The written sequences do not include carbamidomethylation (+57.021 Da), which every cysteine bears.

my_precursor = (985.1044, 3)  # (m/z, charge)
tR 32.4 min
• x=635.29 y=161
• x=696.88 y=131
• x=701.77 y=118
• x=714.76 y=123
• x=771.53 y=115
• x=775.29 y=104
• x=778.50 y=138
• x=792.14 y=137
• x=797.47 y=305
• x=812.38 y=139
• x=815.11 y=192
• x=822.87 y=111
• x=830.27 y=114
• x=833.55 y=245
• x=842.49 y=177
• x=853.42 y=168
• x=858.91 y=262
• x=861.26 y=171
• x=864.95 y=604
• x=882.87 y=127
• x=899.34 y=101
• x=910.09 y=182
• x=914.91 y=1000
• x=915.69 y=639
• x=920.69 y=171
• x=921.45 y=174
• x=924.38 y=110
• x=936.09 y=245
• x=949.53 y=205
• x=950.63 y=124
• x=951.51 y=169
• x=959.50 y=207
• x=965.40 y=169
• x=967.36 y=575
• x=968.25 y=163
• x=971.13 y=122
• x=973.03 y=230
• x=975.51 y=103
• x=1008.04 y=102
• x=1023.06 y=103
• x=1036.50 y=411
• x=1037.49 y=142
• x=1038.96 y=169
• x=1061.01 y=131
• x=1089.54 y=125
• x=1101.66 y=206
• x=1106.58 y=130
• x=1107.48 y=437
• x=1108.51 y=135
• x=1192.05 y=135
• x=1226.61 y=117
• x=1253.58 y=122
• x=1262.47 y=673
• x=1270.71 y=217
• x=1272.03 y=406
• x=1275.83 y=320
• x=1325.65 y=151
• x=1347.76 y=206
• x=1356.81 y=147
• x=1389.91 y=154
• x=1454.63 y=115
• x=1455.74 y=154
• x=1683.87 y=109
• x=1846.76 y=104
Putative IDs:
* ELGLPEITDEEVEAGTYAN[Deamidated]GSQDM[Oxidation]PDR, 0.80
* ELGLPEITDEEVEAGTYANGSQ[Deamidated]DM[Oxidation]PDR, 0.10
Same sequence; the site is what is uncertain.
Fragment assignments, assuming the first: 914.91: b17-H2O^2, 1107.48: y10, 1036.50: y9, 833.55: b16-H2O^2, 1270.71: y11, 959.50: b18^2, 1101.66: y20^2, 815.11: y15^2, 842.49: b16^2, 921.45: y8, 853.42: b8, 1325.65: b12, 1037.49: y9 M+1, 792.14: b15^2, 1108.51: y10 M+1, 714.76: y13^2, 1253.58: y11-NH3, 1226.61: b11, 1454.63: b13, 924.38: b17^2, 1683.87: b16, 1846.76: b17, 1008.04: b19-H2O^2

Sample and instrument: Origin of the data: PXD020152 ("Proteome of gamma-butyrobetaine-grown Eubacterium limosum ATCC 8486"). Source organism: Eubacterium limosum. Sample details: strain: ATCC 8486; genome: CP019962.1; material: cells; treatment: gamma-butyrobetaine as growth substrate; dose: 50 mM; medium: defined anaerobic low salt medium. The peptides come from proteins digested with trypsin. Analysis was carried out on Orbitrap Fusion. Fragment masses are of low resolution, good to about 0.5 m/z.